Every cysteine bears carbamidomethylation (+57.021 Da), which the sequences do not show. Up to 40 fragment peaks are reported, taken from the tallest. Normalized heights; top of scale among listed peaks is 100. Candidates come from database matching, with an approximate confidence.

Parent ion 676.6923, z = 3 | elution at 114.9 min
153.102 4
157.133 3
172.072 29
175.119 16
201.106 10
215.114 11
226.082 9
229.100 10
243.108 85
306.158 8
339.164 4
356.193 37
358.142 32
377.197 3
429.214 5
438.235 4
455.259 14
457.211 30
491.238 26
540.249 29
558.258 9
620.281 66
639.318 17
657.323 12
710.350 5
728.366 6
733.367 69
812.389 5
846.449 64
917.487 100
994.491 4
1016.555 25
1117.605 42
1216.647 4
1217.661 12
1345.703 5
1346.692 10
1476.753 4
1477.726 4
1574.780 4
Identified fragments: 175.119 y1+, 306.158 y2+, 377.197 y3+, 491.238 y4+, 620.281 y5+, 733.367 y6+, 846.449 y7+, 917.487 y8+, 1016.555 y9+, 1117.605 y10+, 1345.703 y12+, 1476.753 y13+, 172.072 b2+, 243.108 b3+, 356.193 b4+, 455.259 b5+, 812.389 b8+, 226.082 b3-NH3+, 339.164 b4-NH3+, 438.235 b5-NH3+, 215.114 a3+, 201.106 PM-CO internal, 229.100 PM internal, 358.142 PME internal, 457.211 VPME internal, 558.258 PMEVT internal, 657.323 PMEVTV internal
Best candidate: NGAIVPMEVTVALLENAMR - 99%
Modifications: none; Elemental formula: C87H150N24O27S2; Monoisotopic mass: 2027.0544 Da; Explained intensity: 87%; Bonds covered: 17 of 18; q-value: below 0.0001; Species: Sordaria macrospora; Order taken from the database: N1-G2

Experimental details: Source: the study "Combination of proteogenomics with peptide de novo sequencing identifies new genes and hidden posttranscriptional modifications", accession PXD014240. The biological material was derived from Sordaria macrospora. Peptides were produced with trypsin as the protease.